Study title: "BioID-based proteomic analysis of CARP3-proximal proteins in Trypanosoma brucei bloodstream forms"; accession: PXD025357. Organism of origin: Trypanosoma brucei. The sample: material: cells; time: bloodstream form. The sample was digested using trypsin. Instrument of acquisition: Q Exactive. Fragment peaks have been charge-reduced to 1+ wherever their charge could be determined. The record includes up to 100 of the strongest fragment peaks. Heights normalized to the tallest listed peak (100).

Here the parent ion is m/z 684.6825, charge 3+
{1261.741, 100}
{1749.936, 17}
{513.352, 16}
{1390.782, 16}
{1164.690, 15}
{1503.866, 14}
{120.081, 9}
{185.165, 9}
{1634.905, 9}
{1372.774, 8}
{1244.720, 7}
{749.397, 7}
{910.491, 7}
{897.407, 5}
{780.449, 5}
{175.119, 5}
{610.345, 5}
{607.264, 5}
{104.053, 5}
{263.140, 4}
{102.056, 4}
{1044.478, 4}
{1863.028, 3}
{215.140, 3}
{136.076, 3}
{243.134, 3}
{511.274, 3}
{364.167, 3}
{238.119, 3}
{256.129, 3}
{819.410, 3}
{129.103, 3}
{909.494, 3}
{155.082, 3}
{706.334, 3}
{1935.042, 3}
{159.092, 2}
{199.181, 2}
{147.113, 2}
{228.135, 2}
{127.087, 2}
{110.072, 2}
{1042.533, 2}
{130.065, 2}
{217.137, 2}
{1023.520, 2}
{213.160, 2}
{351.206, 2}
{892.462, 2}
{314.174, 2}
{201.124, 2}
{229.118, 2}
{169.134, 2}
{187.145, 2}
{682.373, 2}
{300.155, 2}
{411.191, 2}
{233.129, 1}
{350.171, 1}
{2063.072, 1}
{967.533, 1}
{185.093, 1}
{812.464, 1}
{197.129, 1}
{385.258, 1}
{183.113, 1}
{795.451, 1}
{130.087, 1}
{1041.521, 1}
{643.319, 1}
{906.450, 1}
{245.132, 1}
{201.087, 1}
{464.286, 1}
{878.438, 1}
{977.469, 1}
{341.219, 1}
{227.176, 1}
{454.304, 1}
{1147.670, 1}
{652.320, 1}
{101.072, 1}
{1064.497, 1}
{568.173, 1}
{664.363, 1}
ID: (pyro)-QATFHSLEFVEGLVQHAR (90%)
Modifications: cyclisation to pyroglutamate on the N-terminus | Molecular formula: C93H138N26O27 | Precursor mass error: +1.6 ppm | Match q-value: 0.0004 | Protein's organism: Trypanosoma brucei | Neutral mass: 2051.026 Da | Order taken from the database: Q1-E8, G12-L13, Q15-A17
Interpreted peaks: 175.119 (y1) | 511.274 (y4) | 610.345 (y5) | 780.449 (y7) | 909.494 (y8) | 897.407 (b8) | 1044.478 (b9) | 892.462 (y8-NH3) | 155.082 (a2) | 256.129 (a3) | 101.072 (imm Q) | 102.056 (imm E) | 110.072 (imm H) | 120.081 (imm F)